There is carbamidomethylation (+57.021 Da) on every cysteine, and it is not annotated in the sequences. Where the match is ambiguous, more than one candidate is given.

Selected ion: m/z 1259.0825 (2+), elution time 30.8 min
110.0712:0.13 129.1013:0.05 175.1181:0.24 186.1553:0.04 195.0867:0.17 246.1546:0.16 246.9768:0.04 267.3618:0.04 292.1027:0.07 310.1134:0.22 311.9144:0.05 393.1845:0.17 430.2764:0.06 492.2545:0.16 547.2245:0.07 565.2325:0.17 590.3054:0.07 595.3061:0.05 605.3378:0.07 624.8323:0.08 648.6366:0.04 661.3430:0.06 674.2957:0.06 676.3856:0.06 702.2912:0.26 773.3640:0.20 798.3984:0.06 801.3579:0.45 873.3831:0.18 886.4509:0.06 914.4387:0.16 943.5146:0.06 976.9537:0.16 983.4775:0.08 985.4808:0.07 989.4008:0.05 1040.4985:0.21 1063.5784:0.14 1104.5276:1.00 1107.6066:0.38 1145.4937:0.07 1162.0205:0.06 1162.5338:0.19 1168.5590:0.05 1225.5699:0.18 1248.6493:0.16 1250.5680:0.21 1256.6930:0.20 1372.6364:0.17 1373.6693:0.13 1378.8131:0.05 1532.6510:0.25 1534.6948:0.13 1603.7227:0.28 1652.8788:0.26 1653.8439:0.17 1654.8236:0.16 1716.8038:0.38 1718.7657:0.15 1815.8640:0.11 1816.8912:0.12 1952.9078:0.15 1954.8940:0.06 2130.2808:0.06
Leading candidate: GHDPSAHVLACFGGAGGQHACAIAR, high
Modifications: only the fixed ones; Chemical formula: C105H161N37O32S2; Monoisotopic mass: 2516.1550 Da; Precursor error: -1.8 ppm; Backbone bonds with an ion: 18 of 24; Protein: 5-oxoprolinase (OPLAH, O14841); Protein's organism: Homo sapiens; Neutral mass: 2516.150 Da
Fragment annotation: 175.1181: y1 | 246.1546: y2 | 430.2764: y4 | 590.3054: y5 | 661.3430: y6 | 798.3984: y7 | 983.4775: y9 | 1040.4985: y10 | 1168.5590: y12 | 1225.5699: y13 | 1372.6364: y14 | 1603.7227: y16 | 1716.8038: y17 | 1815.8640: y18 | 1952.9078: y19 | 976.9537: y19(2+) | 1104.5276: y22(2+) | 195.0867: b2 | 310.1134: b3 | 565.2325: b6 | 702.2912: b7 | 801.3579: b8 | 914.4387: b9 | 985.4808: b10 | 292.1027: b3-H2O | 547.2245: b6-H2O | 674.2957: a7 | 773.3640: a8 | 886.4509: a9 | 1250.5680: precursor-NH3(2+) | 393.1845: internal-PSAH | 492.2545: internal-PSAHV | 605.3378: internal-PSAHVL | 110.0712: imm. H

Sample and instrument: Sample from Homo sapiens. Sample details: run type: fraction series; strain: MHCC97H; material: cells; health: hepatocellular carcinoma; method: Q Exactive, data-dependent LC-MS/MS. The fragmentation method was HCD.